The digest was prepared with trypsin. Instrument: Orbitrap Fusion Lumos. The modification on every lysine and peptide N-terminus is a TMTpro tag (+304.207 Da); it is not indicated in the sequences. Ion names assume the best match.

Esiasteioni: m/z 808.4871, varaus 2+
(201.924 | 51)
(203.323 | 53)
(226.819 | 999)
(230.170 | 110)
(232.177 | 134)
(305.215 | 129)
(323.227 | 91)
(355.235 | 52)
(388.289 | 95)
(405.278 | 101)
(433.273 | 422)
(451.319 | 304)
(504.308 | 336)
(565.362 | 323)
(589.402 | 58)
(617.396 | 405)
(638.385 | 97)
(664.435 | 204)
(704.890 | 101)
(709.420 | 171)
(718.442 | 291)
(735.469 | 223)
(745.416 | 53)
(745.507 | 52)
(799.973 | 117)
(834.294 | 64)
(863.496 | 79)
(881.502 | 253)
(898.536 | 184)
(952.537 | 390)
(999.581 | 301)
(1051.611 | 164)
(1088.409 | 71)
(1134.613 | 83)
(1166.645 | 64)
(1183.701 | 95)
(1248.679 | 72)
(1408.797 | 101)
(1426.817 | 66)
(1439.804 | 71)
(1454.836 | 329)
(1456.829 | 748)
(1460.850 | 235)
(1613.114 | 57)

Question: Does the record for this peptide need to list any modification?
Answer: No modification to report.

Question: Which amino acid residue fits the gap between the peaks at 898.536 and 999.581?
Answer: A residue mass of 101.048, that of threonine (T), matches the observed gap of 101.045.

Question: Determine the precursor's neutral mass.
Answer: The calculation (m/z − 1.00728) × 2 returns 1614.960 Da.

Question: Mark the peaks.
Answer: 451.319 [y1] | 565.362 [y2] | 664.435 [y3] | 735.469 [y4] | 898.536 [y5] | 999.581 [y6] | 1183.701 [y8] | 433.273 [b1] | 504.308 [b2] | 617.396 [b3] | 718.442 [b4] | 881.502 [b5] | 952.537 [b6] | 1051.611 [b7] | 863.496 [b5-H2O] | 405.278 [a1] | 589.402 [a3] | 799.973 [prec-NH3(2+)] | 305.215 [intact tag]

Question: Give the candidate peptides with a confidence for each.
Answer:
- QALTYAVNK - 0.99

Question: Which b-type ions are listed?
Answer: b1, b2, b3, b4, b5, b6 and b7.

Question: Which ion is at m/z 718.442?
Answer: At m/z 718.442 the ion is b4, which denotes the first 4 residues (QALT), charge 1+.

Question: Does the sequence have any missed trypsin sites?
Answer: Count: 0.

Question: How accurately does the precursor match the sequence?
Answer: The calculated m/z is 808.4868, so the error is +0.4 ppm.